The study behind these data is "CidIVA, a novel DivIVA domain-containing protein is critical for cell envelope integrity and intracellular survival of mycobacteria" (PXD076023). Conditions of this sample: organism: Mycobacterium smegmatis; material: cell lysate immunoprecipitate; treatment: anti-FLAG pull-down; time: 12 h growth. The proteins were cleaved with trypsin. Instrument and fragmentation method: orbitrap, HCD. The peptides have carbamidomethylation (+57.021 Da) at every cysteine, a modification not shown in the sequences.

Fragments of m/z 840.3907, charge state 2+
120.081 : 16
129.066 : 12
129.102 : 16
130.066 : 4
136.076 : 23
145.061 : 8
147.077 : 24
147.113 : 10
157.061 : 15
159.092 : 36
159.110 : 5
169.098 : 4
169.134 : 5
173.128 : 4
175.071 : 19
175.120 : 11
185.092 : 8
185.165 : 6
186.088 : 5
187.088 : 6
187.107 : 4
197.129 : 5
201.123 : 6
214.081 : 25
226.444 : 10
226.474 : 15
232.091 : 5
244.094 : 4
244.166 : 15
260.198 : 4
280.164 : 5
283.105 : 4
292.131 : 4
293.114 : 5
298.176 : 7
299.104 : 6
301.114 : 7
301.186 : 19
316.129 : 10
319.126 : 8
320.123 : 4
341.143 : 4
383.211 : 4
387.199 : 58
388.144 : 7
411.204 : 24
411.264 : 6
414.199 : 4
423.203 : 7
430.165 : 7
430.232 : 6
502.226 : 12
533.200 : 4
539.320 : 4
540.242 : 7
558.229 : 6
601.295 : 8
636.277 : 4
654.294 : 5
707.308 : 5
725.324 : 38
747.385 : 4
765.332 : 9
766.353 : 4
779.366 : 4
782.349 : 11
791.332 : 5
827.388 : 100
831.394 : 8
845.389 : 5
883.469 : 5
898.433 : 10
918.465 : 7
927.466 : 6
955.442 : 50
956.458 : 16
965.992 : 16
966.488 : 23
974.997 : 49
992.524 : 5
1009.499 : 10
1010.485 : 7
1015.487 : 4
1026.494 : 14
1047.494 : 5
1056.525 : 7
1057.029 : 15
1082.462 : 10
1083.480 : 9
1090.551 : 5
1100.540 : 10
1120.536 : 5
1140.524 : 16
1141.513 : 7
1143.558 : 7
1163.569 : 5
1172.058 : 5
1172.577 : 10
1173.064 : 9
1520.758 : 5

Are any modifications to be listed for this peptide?
Yes. Mods: cyclisation to pyroglutamate on the N-terminus.

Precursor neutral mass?
1678.767 Da, calculated as (m/z − 1.00728) × 2.

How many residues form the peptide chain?
Its length is 15 residues.

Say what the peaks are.
175.120: y_1 +R; 387.199: y_3 +PD; 502.226: y_4 +D; 601.295: y_5 +V; 827.388: y_7 +PE; 414.199: y_7++; 898.433: y_8 +A; 955.442: y_9 +G; 1026.494: y_10 +A; 1140.524: y_11 +N; 411.204: b_3 +(pyro)-QLW; 540.242: b_4 +E; 654.294: b_5 +N; 725.324: b_6 +A; 782.349: b_7 +G; 636.277: b_5-H2O; 707.308: b_6-H2O; 765.332: b_7-NH3; 197.129: a_2; 383.211: a_3; 831.394: precursor-H2O++; 159.092: immonium W

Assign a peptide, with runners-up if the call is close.
(pyro)-QLWENAGAPEVDPDR
ID confidence: secure, 99%
Lower-ranked matches: none

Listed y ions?
y1, y3, y4, y5, y7, y8, y9, y10 and y11.

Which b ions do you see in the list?
b3, b4, b5, b6 and b7.